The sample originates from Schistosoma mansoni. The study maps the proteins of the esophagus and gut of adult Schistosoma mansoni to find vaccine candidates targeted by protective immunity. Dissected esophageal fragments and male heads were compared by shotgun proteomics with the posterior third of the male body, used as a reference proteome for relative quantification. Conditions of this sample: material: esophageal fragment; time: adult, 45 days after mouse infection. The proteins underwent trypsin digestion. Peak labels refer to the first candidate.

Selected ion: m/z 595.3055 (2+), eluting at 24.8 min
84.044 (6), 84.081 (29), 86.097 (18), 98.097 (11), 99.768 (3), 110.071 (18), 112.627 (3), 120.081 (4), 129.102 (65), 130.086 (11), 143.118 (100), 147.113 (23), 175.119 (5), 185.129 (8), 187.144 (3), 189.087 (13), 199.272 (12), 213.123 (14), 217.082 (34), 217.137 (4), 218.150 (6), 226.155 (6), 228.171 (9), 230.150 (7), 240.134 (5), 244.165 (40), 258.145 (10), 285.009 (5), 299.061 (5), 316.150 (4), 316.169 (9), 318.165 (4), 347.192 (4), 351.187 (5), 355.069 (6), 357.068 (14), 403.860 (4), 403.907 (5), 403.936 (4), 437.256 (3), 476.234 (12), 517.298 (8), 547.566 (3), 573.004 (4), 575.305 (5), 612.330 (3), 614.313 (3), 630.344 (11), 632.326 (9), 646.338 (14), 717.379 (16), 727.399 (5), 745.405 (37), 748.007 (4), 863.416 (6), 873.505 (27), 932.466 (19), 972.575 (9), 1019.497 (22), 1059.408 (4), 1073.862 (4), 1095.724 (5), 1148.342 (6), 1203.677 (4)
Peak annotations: 147.113 (y(1) +K); 218.150 (y(2) +A); 347.192 (y(3) +E); 476.234 (y(4) +E); 575.305 (y(5) +V); 646.338 (y(6) +A); 717.379 (y(7) +A); 932.466 (y(9) +SQ); 1019.497 (y(10) +S); 258.145 (b(2) +[Carbamidomethyl]-IS); 129.102 (y(1)-H2O); 130.086 (y(1)-NH3); 240.134 (b(2)-H2O); 143.118 (a(1)); 230.150 (a(2)); 84.044 (imm. E-H2O); 84.081 (imm. K-NH3); 86.097 (imm. L/I)
Putative peptide: [Carbamidomethyl]-ISSQAAVEEAK - 85%
Modifications: carbamidomethylation on the N-terminus; Monoisotopic mass: 1188.5986 Da; Backbone bonds with an ion: 9 of 10; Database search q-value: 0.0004